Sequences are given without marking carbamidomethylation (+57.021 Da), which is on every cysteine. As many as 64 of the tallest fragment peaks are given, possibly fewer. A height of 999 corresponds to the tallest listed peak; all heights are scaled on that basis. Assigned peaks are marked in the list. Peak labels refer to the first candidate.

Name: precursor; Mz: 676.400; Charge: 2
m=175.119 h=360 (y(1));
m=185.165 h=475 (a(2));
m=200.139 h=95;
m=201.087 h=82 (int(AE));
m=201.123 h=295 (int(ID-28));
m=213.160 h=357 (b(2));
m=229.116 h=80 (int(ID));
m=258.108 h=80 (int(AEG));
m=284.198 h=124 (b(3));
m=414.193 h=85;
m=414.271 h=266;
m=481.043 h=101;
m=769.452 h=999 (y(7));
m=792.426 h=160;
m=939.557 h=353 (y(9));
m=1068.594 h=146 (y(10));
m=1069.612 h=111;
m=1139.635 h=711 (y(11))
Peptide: LVAEGLPVVAIDR [0.90]
Mods: none
Theoretical neutral mass: 1350.7871 Da
Share of listed intensity explained: 83%
Bonds covered: 5 of 12
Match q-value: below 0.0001
Source protein: Fructose transport system repressor FruR (fruR, Q9HY54)
Measured neutral mass: 1350.785 Da
Order taken from the database: L1-V2, G5-L6, P7-D12

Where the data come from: The biological source of the sample is Pseudomonas aeruginosa PAO1. Sample conditions: material: cells; medium: M9 minimal medium; time: 16 h (mid-log phase). Cleavage enzyme: trypsin. Recorded on Q Exactive.